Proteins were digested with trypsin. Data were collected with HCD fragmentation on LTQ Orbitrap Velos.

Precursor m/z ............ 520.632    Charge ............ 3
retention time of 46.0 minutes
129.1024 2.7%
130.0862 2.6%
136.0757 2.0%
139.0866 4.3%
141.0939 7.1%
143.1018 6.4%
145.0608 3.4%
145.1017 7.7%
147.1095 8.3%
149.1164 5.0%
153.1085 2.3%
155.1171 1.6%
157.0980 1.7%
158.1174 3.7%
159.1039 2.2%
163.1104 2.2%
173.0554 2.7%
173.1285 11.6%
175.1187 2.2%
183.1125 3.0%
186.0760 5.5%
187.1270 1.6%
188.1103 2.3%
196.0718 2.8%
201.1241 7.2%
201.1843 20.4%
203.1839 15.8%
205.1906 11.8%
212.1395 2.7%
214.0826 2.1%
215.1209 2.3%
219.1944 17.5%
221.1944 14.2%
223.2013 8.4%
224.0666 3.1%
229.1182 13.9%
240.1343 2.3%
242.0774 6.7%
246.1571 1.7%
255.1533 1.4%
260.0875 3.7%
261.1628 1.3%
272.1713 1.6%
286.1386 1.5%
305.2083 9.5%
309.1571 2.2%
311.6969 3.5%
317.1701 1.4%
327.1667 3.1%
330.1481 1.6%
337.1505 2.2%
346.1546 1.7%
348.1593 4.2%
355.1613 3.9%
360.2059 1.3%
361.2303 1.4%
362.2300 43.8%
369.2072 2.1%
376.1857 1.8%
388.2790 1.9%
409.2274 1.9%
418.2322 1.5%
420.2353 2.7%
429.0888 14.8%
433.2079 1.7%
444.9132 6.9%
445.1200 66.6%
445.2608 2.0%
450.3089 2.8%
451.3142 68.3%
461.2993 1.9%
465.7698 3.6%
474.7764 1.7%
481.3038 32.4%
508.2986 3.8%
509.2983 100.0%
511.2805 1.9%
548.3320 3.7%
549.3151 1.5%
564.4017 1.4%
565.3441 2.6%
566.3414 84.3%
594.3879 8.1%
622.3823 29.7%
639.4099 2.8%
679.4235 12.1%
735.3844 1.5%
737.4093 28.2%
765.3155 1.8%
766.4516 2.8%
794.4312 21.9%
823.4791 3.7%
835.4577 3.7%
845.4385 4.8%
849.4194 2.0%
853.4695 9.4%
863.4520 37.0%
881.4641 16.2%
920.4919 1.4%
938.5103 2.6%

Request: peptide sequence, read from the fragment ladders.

A neutral mass of 1558.874 Da follows from the precursor at m/z 520.632 with charge 3+.

y series from the C-terminal end, starting value H2O + H+ (19.018):
y1 451.3142: +432.2964 = K(+304.21)
y2 566.3414: +115.0272 = D
y3 679.4235: +113.0821 = L/I
y4 766.4516: +87.0281 = S
y5 823.4791: +57.0275 = G
y6 938.5103: +115.0312 = D
MH+ minus the last y ion: 621.37 = unidentified residues

b ladder (N-terminus first), start = proton (1.007):
b1 362.2300: +361.2227 = G with the terminal +304.21
b2 509.2983: +147.0683 = F
b3 622.3823: +113.0840 = L/I
b4 737.4093: +115.0270 = D
b5 794.4312: +57.0219 = G
b6 881.4641: +87.0329 = S
Subtracting water and the last b ion from MH+: 660.41 = unidentified residues

So the match is (itraq8)-GFLDGSLDK(itraq8), and its mass works out to 1558.882 Da. The masses do not tell L from I, so that choice is not read from the ladders.

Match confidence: 99%
Peak annotations:
m/z 451.3142: y1
m/z 566.3414: y2
m/z 679.4235: y3
m/z 766.4516: y4
m/z 823.4791: y5
m/z 938.5103: y6
m/z 362.2300: b1
m/z 509.2983: b2
m/z 622.3823: b3
m/z 737.4093: b4
m/z 794.4312: b5
m/z 881.4641: b6
m/z 548.3320: y2-H2O
m/z 549.3151: y2-NH3
m/z 920.4919: y6-H2O
m/z 863.4520: b6-H2O
m/z 481.3038: a2
m/z 594.3879: a3
m/z 853.4695: a6
m/z 145.0608: int. GS
m/z 173.0554: int. DG
m/z 173.1285: int. SL-CO
m/z 183.1125: int. SL-H2O
m/z 201.1241: int. SL
m/z 229.1182: int. LD
m/z 242.0774: int. DGS-H2O
m/z 260.0875: int. DGS
m/z 261.1628: int. FL
m/z 286.1386: int. LDG
m/z 376.1857: int. FLD
m/z 433.2079: int. FLDG
m/z 305.2083: tag ion